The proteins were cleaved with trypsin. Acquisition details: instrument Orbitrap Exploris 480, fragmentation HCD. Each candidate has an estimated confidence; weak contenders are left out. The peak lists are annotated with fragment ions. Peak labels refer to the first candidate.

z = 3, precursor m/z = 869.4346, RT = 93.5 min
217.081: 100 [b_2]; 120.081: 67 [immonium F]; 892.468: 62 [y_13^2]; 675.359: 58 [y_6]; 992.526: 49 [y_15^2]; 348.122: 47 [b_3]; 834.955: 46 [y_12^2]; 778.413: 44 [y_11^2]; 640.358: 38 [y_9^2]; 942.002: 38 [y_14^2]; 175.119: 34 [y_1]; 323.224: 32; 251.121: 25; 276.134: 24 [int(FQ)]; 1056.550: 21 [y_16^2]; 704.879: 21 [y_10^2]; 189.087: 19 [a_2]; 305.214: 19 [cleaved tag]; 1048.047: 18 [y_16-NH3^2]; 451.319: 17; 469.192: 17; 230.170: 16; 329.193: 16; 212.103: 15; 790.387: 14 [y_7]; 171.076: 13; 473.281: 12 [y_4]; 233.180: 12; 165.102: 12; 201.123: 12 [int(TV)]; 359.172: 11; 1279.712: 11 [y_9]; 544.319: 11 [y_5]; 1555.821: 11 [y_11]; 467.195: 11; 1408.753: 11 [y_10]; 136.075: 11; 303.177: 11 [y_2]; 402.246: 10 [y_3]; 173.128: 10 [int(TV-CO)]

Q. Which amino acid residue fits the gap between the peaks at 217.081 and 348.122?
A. Peak-to-peak difference 131.041; matches methionine (M), residue mass 131.040.

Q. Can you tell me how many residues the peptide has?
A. Peptide length = 20 residues.

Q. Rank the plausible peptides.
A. TDMFQTVDLFEGK(+304.21)DMAAVQR, probability 99%

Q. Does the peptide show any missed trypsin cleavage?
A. The sequence shows 1: after K13.

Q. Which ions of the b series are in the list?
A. b2 and b3.

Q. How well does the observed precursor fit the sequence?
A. The deviation from the calculated m/z of 869.4353 is -0.8 ppm.

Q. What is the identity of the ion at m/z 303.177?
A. The signal at m/z 303.177 is annotated y_2: the last 2 residues (QR), charge 1+.